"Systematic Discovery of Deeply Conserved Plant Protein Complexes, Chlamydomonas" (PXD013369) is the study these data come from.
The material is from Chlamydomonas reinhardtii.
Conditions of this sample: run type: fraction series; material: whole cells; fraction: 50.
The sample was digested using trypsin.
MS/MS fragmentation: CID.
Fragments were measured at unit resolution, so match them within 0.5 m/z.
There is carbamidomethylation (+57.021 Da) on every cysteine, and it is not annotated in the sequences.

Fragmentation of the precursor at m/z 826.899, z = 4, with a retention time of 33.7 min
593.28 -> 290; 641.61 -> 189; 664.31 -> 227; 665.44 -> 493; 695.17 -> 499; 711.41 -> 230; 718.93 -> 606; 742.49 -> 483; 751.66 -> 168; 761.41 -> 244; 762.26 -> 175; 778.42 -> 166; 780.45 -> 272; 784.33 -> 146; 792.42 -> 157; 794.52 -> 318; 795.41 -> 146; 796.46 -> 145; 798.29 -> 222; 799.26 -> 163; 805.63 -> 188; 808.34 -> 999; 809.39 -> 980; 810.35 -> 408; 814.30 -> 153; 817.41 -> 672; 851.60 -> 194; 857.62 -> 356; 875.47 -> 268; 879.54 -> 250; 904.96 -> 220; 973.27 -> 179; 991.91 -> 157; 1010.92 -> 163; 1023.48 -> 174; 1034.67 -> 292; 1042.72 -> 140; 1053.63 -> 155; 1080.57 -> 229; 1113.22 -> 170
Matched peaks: y7 = 593.28; y8 = 664.31; y11 = 879.54; y13 = 1023.48; y14 = 1080.57; b21^3 = 695.17; b22^3 = 718.93; b23^2 = 1113.22; b28^3 = 857.62; b7-H2O = 711.41; b14^2 or b23^3 = 742.49
Proposed peptide: AAEEVKTEEAAPKEPAMASAAAAGGSGSAAGFGGAGK, 0.90
PTMs: none
Chemical formula: C138H222N40O52S
Calculated mass: 3303.5677 Da
Share of listed intensity explained: 30%
Bond coverage: 8 of 36
Protein's organism: Chlamydomonas reinhardtii
Observed mass: 3303.567 Da
Residues the ladder does not order: A1-A21, G25-S26, G27-S28, G31-K37